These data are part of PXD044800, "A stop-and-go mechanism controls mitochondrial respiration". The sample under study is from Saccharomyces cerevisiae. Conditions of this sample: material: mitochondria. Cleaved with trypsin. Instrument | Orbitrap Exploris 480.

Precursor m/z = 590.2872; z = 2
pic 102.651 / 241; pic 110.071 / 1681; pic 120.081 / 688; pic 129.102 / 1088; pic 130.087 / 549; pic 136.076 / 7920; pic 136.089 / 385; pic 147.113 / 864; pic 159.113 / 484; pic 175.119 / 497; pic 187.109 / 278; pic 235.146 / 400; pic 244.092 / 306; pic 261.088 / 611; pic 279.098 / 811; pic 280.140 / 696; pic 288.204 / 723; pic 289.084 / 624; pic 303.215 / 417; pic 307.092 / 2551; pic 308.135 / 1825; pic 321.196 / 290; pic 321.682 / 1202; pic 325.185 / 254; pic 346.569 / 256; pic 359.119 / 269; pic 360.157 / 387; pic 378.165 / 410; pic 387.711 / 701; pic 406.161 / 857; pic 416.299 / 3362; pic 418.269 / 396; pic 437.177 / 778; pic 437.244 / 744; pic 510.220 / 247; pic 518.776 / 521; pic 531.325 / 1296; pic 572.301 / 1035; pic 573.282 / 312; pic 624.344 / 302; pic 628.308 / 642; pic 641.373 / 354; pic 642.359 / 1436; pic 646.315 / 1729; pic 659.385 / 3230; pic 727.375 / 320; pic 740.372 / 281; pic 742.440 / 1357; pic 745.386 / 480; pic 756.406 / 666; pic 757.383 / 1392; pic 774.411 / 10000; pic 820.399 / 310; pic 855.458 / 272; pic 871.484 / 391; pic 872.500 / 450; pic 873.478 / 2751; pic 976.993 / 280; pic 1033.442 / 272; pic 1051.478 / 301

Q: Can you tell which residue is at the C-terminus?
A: Lysine [K].

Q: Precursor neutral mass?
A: First m/z − 1.00728, then × 2: 1178.560 Da.

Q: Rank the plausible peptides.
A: [Formyl]-DYVDQDLRK
Confidence in the match: fairly confident

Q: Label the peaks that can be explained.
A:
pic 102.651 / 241 none; pic 110.071 / 1681 none; pic 120.081 / 688 none; pic 129.102 / 1088 y1-H2O+; pic 130.087 / 549 y1-NH3+; pic 136.076 / 7920 immonium Y; pic 136.089 / 385 none; pic 147.113 / 864 y1+; pic 159.113 / 484 none; pic 175.119 / 497 none; pic 187.109 / 278 none; pic 235.146 / 400 none; pic 244.092 / 306 internal DQ; pic 261.088 / 611 none; pic 279.098 / 811 a2+; pic 280.140 / 696 none; pic 288.204 / 723 none; pic 289.084 / 624 b2-H2O+; pic 303.215 / 417 y2+; pic 307.092 / 2551 b2+; pic 308.135 / 1825 none; pic 321.196 / 290 none; pic 321.682 / 1202 y5-NH3++; pic 325.185 / 254 none; pic 346.569 / 256 none; pic 359.119 / 269 internal DQD; pic 360.157 / 387 none; pic 378.165 / 410 a3+; pic 387.711 / 701 y6++; pic 406.161 / 857 b3+; pic 416.299 / 3362 y3+; pic 418.269 / 396 none; pic 437.177 / 778 none; pic 437.244 / 744 y7++; pic 510.220 / 247 none; pic 518.776 / 521 y8++; pic 531.325 / 1296 y4+; pic 572.301 / 1035 none; pic 573.282 / 312 none; pic 624.344 / 302 none; pic 628.308 / 642 none; pic 641.373 / 354 y5-H2O+; pic 642.359 / 1436 y5-NH3+; pic 646.315 / 1729 none; pic 659.385 / 3230 y5+; pic 727.375 / 320 none; pic 740.372 / 281 none; pic 742.440 / 1357 none; pic 745.386 / 480 none; pic 756.406 / 666 y6-H2O+; pic 757.383 / 1392 y6-NH3+; pic 774.411 / 10000 y6+; pic 820.399 / 310 none; pic 855.458 / 272 none; pic 871.484 / 391 none; pic 872.500 / 450 none; pic 873.478 / 2751 y7+; pic 976.993 / 280 none; pic 1033.442 / 272 none; pic 1051.478 / 301 none

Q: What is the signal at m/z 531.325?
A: m/z 531.325 is y4+: the last 4 residues (DLRK), charge 1+.

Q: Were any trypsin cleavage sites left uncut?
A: Missed sites: 1, after R8.